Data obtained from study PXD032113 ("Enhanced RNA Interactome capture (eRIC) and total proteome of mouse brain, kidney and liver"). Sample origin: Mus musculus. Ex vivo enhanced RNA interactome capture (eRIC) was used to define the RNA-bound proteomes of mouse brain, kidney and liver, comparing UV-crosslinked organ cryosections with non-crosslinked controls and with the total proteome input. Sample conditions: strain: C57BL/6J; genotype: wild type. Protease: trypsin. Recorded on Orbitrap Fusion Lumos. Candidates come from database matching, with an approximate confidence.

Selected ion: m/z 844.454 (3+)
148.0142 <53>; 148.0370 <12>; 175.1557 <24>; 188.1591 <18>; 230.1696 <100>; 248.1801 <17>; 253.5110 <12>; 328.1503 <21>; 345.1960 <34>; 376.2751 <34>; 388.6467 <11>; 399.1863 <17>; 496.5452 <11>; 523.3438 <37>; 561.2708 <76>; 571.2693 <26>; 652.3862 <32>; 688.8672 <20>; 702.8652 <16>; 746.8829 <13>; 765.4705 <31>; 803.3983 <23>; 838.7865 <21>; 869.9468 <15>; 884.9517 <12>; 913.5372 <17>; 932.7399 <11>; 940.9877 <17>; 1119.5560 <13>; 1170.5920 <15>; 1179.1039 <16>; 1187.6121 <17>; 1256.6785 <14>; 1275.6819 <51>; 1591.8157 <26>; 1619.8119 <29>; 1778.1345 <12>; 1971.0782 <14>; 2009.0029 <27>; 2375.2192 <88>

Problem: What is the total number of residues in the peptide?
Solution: Length: 15 residues.

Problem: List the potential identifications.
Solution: (tmt)-DTDIEK(tmt)DESQFLEFK(tmt)
How sure: almost certain
Other contenders: -

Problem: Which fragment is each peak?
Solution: 230.1696 -> cleaved tag | 561.2708 -> b3+ | 1275.6819 -> b7+ | 523.3438 -> y2+ | 345.1960 -> b1+ | 376.2751 -> y1+ | 652.3862 -> y3+ | 765.4705 -> y4+ | 1619.8119 -> b10+ | 2009.0029 -> b13+ | 1591.8157 -> a10+ | 803.3983 -> b5+ | 702.8652 -> b8++ | 1256.6785 -> y8+ | 1971.0782 -> y12+

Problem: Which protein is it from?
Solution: Sterile alpha motif domain-containing protein 9-like (Samd9l, Q69Z37), residues 657 to 671.